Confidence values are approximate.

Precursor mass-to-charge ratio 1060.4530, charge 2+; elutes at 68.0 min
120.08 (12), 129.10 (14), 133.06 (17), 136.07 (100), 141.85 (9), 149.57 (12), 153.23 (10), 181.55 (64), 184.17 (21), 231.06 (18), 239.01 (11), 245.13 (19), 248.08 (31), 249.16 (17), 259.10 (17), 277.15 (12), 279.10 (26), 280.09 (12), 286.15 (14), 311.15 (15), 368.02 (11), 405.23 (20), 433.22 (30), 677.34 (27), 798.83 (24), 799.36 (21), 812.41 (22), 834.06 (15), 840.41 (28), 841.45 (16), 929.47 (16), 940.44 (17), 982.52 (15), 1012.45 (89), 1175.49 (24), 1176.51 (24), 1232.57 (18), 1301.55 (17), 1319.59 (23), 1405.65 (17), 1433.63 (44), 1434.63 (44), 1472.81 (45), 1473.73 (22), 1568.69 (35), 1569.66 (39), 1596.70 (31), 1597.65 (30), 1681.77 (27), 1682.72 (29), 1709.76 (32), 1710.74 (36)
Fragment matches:
- y1, 133.06
- y2, 248.08
- b2, 286.15
- b3, 433.22
- b5, 677.34
- b6, 840.41
- b8, 1012.45
- b11, 1319.59
- b12, 1433.63
- b13, 1596.70
- b13 2+, 798.83
- b14, 1709.76
- y2-NH3, 231.06
- b11-H2O, 1301.55
- a3, 405.23
- a6, 812.41
- a13, 1568.69
- a14, 1681.77
- int GSN, 259.10
- int DY, 279.10
- imm. F, 120.08
- imm. Y, 136.07
- b12 isotope, 1434.63
Plausible peptides:
* REFPFYGDYGSNYLYDN, 0.99
Calculated monoisotopic mass: 2118.8959 Da
Matched intensity: 54%
Cleavages seen: 11 of 16
From protein: Histatin-1 (HTN1, P15515)
Position in protein: 41-57
Species: Homo sapiens
Residues whose order the peaks leave open: R1-E2, P4-F5, G7-D8, Y9-S11

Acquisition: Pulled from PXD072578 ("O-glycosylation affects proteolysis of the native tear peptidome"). organism=Homo sapiens. Conditions of this sample: material: tear fluid; extract: endogenous peptides (10 kDa filtrate). No protease step here; the peptides were measured undigested. Setup: Orbitrap Eclipse, HCD.